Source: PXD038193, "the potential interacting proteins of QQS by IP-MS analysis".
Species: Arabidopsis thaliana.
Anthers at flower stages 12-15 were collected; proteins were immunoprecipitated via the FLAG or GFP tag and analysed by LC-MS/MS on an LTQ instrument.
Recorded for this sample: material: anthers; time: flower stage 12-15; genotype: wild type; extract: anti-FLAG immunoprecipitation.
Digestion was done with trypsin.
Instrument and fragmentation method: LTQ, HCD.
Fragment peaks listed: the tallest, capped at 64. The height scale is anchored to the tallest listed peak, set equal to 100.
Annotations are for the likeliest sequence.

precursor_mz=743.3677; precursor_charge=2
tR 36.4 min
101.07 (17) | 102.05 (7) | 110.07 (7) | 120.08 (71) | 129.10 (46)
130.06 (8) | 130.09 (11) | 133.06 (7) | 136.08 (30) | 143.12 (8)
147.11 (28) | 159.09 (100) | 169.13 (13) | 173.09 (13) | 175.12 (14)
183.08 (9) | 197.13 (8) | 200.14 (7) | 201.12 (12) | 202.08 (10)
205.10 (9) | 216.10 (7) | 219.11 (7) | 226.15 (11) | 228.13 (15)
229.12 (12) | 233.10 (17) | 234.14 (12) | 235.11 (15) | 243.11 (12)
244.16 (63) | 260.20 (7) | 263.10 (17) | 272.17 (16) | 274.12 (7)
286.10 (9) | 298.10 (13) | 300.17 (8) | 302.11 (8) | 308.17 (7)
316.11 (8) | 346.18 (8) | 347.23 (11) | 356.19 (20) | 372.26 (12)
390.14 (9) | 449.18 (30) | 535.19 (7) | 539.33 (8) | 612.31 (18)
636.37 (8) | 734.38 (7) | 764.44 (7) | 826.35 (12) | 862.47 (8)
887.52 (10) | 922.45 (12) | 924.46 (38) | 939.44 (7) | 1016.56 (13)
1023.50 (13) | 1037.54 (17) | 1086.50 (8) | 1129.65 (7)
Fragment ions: 101.07 [Q immonium], 120.08 [F immonium], 129.10 [y1-H2O], 130.09 [y1-NH3], 136.08 [Y immonium], 147.11 [y1], 159.09 [W immonium], 226.15 [y2-H2O], 235.11 [a2], 244.16 [y2], 263.10 [b2], 272.17 [internal WL-CO], 274.12 [internal LC[+57.0215]], 300.17 [internal WL], 302.11 [internal DW], 372.26 [y3], 390.14 [internal C[+57.0215]QT], 449.18 [b3], 612.31 [y9^2+], 636.37 [y5], 924.46 [y7], 1037.54 [y8]
Putative IDs:
1. FDWLC[+57.0215]QTYKPK (prob. 0.99)
Elemental formula: C70H100N16O18S | Precursor mass error: +5.8 ppm | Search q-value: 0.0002 | Observed mass: 1484.721 Da | Order not fixed by the main ion series: F1-D2, C5-Q6, T7-Y8
Further peaks fit a co-eluting peptide: EADFTTDDMILSK, charge 2, m/z 743.34; its peaks: 234.14 [y2], 316.11 [b3], 347.23 [y3], 922.45 [y8], 1023.50 [y9]